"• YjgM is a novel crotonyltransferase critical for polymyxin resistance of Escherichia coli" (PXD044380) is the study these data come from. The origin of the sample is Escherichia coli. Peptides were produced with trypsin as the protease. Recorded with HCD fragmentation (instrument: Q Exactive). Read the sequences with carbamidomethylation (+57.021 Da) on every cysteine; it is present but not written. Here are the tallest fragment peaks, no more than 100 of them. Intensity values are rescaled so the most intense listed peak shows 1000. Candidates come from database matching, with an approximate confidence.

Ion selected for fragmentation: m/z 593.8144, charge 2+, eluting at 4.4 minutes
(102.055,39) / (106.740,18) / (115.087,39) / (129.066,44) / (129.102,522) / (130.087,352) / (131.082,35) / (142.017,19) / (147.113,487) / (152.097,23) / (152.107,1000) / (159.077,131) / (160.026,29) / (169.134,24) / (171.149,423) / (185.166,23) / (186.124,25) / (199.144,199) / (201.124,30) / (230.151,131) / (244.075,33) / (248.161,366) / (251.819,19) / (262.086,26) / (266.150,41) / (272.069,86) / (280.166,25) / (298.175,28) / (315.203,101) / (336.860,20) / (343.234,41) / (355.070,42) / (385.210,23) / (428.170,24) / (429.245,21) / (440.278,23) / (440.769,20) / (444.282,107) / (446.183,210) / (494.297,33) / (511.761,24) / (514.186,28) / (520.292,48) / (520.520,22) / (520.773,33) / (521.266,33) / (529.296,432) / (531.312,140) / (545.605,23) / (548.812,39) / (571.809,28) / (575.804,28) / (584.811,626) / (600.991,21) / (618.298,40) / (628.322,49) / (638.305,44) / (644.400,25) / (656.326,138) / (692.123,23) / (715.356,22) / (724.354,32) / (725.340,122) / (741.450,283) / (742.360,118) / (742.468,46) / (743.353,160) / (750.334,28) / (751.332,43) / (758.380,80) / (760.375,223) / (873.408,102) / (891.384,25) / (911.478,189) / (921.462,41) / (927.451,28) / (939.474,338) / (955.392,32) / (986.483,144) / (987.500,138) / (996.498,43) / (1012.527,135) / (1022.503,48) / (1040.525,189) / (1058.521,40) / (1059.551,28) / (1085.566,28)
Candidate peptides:
  ECRPLSK[+68.0262]TK | 0.99
Mods: crotonylation on K7 | Elemental formula: C50H87N15O16S | Error: -2.8 ppm | Explained intensity: 59% | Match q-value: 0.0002 | Species: Escherichia coli | Precursor neutral mass: 1185.614 Da
Interpreted peaks:
mz,ion
147.113,y1
248.161,y2
444.282,y3
531.312,y4
644.400,y5
741.450,y6
529.296,y8 2+
446.183,b3
656.326,b5
743.353,b6
939.474,b7
1040.525,b8
129.102,y1-H2O
130.087,y1-NH3
230.151,y2-H2O
440.278,y7-H2O 2+
440.769,y7-NH3 2+
520.292,y8-H2O 2+
272.069,b2-H2O
428.170,b3-H2O
638.305,b5-H2O
725.340,b6-H2O
921.462,b7-H2O
1022.503,b8-H2O
511.761,b8-H2O 2+
102.055,a1
262.086,a2
628.322,a5
715.356,a6
911.478,a7
1012.527,a8
584.811,parent-H2O 2+
201.124,int(LS)
280.166,int(K[+68.0262]T-H2O)
298.175,int(K[+68.0262]T)
385.210,int(SK[+68.0262]T)
494.297,int(PLSK[+68.0262])